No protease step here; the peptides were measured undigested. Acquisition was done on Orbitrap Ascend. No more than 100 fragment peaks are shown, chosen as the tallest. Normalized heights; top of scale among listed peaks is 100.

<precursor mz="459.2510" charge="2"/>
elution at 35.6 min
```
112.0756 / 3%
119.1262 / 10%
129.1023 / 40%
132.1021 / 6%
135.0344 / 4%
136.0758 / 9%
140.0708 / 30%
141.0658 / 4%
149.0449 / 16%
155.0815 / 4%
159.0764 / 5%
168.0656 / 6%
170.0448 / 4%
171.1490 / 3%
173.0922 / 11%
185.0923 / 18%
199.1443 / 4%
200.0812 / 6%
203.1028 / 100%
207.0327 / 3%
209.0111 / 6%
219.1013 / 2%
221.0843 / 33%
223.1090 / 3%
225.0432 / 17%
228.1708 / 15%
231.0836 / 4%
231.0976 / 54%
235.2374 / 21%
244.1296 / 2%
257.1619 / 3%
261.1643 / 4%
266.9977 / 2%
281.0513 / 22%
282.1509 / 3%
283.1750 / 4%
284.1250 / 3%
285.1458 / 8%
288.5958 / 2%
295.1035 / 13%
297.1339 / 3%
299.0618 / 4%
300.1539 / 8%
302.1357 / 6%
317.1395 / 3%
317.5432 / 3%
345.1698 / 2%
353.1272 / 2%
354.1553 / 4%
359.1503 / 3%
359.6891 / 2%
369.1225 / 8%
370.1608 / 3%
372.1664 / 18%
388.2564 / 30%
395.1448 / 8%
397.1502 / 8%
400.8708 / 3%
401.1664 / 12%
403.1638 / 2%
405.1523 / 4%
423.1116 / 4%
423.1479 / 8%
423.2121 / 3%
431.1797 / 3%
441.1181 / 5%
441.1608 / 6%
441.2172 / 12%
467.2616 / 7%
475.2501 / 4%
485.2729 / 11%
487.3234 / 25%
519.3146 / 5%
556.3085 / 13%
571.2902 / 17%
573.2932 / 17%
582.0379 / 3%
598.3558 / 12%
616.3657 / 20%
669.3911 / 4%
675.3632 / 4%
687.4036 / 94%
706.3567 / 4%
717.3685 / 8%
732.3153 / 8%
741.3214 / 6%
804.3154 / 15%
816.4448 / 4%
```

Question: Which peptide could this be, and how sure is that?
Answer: TEAEVKGAL (near certain)

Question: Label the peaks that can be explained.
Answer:
132.1021  y1
203.1028  a2
231.0976  b2
257.1619  int(KGA)
284.1250  b3-H2O
300.1539  int(AEV)
302.1357  b3
388.2564  y4
431.1797  b4
487.3234  y5
598.3558  y6-H2O
616.3657  y6
669.3911  y7-H2O
687.4036  y7
816.4448  y8

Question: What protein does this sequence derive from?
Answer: Dipeptidase 1 (DPEP1, P16444), residues 334 to 342.

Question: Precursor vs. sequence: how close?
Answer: The error is +1.0 ppm relative to the theoretical m/z of 459.2506.

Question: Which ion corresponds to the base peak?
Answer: The signal at m/z 203.1028 corresponds to a2, namely the first 2 residues (TE), charge 1+, minus CO.

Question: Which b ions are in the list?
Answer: b2, b3 and b4.